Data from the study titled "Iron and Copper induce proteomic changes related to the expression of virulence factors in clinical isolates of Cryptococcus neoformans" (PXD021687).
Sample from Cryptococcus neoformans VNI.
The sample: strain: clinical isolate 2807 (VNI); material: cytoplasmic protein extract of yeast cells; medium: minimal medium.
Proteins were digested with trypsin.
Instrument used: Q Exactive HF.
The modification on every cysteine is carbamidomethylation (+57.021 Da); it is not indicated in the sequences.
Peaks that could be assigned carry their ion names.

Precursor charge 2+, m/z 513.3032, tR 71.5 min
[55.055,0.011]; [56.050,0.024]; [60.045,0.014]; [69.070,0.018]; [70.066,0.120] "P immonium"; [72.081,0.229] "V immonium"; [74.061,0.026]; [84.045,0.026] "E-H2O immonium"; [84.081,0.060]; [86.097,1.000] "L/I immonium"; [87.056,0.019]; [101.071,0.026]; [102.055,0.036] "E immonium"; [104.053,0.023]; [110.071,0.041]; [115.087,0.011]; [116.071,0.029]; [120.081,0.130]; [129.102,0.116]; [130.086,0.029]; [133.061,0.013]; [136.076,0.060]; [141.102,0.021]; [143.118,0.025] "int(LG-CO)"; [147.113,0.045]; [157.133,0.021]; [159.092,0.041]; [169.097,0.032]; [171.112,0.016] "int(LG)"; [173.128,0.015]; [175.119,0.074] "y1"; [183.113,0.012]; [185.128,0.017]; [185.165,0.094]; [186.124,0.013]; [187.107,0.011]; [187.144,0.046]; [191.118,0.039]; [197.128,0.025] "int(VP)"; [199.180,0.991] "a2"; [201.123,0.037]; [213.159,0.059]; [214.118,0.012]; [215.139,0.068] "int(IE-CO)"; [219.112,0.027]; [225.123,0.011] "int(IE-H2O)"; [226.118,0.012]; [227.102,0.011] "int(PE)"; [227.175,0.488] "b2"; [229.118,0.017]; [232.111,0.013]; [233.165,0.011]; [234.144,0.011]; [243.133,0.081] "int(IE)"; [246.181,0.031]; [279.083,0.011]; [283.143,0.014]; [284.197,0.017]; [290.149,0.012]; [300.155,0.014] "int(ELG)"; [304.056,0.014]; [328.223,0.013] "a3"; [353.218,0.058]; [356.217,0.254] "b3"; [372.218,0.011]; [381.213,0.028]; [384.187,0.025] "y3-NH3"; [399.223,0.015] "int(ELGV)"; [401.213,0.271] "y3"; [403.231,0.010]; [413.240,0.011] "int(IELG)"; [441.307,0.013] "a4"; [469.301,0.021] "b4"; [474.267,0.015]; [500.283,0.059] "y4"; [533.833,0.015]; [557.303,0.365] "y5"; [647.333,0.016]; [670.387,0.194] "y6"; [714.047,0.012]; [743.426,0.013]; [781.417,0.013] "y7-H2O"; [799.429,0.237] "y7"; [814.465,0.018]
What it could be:
1. LIELGVPER [0.99]
Theoretical neutral mass: 1024.5917 Da; Intensity explained: 75%; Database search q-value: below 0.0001; Protein: Cytochrome c peroxidase, mitochondrial (CCP1, Q6URB0); Protein positions: 356-364; Precursor neutral mass: 1024.592 Da